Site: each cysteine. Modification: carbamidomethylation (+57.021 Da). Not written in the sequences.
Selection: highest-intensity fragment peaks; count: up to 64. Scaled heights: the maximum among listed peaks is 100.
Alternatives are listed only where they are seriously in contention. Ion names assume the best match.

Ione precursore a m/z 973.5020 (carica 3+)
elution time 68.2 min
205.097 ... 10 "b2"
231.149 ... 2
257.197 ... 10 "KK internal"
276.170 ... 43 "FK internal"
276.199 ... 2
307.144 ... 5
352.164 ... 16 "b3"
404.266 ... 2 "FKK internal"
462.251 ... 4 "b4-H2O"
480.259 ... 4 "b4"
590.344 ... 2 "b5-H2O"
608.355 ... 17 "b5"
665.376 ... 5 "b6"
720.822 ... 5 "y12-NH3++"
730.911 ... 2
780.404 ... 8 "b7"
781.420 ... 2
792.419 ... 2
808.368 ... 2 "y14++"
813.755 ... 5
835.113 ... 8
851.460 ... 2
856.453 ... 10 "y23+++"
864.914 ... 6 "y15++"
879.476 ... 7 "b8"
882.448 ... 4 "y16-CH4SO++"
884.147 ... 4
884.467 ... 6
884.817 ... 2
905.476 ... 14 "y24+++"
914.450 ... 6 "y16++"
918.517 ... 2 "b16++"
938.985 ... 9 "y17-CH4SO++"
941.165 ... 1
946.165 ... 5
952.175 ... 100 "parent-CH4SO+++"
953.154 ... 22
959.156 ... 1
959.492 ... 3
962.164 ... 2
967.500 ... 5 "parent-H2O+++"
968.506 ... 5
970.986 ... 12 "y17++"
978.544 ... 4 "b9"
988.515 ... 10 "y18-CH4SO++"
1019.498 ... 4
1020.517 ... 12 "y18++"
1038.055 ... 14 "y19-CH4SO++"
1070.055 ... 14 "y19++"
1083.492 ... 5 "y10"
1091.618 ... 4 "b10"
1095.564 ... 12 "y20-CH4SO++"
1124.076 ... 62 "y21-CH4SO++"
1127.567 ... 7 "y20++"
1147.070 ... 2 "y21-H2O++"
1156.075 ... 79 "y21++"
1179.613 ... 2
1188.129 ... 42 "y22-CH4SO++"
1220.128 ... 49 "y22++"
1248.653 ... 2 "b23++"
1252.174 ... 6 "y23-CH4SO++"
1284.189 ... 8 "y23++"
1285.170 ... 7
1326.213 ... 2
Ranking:
1) GFFKKGDVVIVLTGW[Dioxidation]RPGSGFTNTM[Oxidation]R | 0.80
2) GFFKKGDVVIVLTGW[Dioxidation]RP[Oxidation]GSGFTNTMR | 0.05
The site of the modification is ambiguous.
Taxon: Mus musculus

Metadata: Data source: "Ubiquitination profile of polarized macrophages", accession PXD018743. Taxonomy: Mus musculus. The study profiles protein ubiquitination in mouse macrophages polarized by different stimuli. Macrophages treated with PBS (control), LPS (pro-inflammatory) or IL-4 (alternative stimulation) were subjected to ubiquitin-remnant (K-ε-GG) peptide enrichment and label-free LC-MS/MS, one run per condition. Sample conditions: material: macrophages; treatment: lipopolysaccharide; extract: K-ε-GG ubiquitin remnant peptide enrichment. The digest was prepared with trypsin. These are HCD spectra acquired on Q Exactive.